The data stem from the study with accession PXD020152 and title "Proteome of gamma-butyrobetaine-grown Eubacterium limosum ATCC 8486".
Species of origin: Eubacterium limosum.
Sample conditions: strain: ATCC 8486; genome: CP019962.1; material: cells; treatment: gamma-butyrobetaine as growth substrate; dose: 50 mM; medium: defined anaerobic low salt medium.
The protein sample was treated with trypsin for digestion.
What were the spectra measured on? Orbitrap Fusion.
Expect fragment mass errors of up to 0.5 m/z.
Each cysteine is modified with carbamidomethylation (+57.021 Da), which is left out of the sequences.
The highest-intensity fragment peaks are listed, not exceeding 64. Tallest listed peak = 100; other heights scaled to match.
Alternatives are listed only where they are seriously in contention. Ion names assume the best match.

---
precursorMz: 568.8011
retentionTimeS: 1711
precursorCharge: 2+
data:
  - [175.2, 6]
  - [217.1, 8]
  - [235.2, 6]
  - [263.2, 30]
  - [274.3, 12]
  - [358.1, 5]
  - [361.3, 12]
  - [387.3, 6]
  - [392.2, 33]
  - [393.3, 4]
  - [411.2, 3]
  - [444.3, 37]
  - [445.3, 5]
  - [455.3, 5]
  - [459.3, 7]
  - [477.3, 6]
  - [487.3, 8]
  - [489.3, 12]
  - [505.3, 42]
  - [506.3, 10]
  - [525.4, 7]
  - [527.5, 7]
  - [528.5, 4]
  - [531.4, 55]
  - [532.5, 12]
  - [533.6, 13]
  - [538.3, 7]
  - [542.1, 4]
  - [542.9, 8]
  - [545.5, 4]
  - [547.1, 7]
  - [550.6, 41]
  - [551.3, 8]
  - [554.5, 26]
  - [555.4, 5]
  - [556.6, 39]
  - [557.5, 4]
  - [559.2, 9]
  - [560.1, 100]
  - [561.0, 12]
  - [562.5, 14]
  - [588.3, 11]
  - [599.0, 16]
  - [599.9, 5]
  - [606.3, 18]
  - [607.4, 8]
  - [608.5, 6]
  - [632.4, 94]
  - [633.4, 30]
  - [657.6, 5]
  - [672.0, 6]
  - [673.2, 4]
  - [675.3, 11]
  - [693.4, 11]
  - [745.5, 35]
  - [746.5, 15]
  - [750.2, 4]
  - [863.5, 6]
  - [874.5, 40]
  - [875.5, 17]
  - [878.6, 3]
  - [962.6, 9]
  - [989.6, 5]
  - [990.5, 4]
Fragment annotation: 175.2: y1; 274.3: y2; 387.3: y3; 444.3: y4; 531.4: y5; 632.4: y6; 745.5: y7; 874.5: y8; 989.6: y9; 263.2: b2; 392.2: b3; 505.3: b4; 606.3: b5; 693.4: b6; 750.2: b7; 863.5: b8; 962.6: b9; 487.3: b4-H2O; 588.3: b5-H2O; 675.3: b6-H2O; 235.2: a2; 477.3: a4; 560.1: parent-H2O^2; 393.3: b3 13C; 445.3: y4 13C; 506.3: b4 13C; 532.5: y5 13C; 607.4: b5 13C; 633.4: y6 13C; 746.5: y7 13C; 875.5: y8 13C
Proposed sequence: FDELTSGLVR
P(correct): 99%
Could also be: nothing close
Molecular formula: C50H81N13O17
Calculated mass: 1135.5873 Da
Precursor mass error: +0.3 ppm
Order not shown by the fragments: none